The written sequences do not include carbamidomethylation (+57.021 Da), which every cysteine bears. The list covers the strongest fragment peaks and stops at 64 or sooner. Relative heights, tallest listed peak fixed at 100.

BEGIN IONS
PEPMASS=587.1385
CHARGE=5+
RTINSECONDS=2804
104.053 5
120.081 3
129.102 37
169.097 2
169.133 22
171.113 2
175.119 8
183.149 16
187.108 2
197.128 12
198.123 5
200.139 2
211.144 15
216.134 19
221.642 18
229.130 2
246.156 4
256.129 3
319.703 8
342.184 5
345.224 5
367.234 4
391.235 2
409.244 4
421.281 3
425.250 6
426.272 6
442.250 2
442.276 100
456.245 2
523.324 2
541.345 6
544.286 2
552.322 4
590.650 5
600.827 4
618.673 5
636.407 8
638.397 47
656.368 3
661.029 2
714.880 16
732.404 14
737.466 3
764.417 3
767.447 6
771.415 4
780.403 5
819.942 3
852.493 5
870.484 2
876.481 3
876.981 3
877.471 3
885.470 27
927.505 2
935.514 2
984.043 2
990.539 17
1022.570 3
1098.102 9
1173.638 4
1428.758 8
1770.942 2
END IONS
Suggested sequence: SKPIPIMPASPQKGHAVNLLDVPVPVAR [0.99]
Formula: C133H223N37O35S | Precursor error: +1.1 ppm | Matched intensity: 71% | Bond coverage: 17 of 27 | Protein match: Dynamin-1-like protein (DNM1L, O00429) | Protein's organism: Homo sapiens | Measured neutral mass: 2930.656 Da | Residues the ladder does not order: S1-K2, P3-I4, P8-S10, P11-V17
Assignments: y(1) 175.119 | y(2) 246.156 | y(3) 345.224 | y(4) 442.276 | y(4) 2+ 221.642 | y(5) 541.345 | y(6) 638.397 | y(6) 2+ 319.703 | y(7) 737.466 | y(8) 852.493 | b(2) 216.134 | b(4) 426.272 | b(5) 523.324 | b(6) 636.407 | b(7) 767.447 | b(10) 1022.570 | b(17) 2+ 870.484 | b(18) 2+ 927.505 | b(18) 3+ 618.673 | b(19) 2+ 984.043 | b(19) 3+ 656.368 | b(21) 2+ 1098.102 | b(21) 3+ 732.404 | y(2)-NH3 229.130 | y(4)-NH3 425.250 | b(2)-H2O 198.123 | b(4)-NH3 409.244 | internal PA 169.097 | internal VP-CO 169.133 | internal AV 171.113 | internal PI-CO 183.149 | internal VP 197.128 | internal PI 211.144 | internal PAS 256.129 | internal PIM 342.184 | internal VPVA 367.234 | internal PIPI 421.281 | internal NLLD 456.245 | internal PIPIM 552.322 | imm. M 104.053

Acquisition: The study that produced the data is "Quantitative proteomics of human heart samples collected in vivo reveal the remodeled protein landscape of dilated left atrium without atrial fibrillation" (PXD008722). The specimen is from Homo sapiens. Sample details: material: right atrium biopsy; clinical group: mitral valve regurgitation; fraction: 6. The peptides result from digestion with trypsin. Instrument and fragmentation method: Q Exactive, HCD.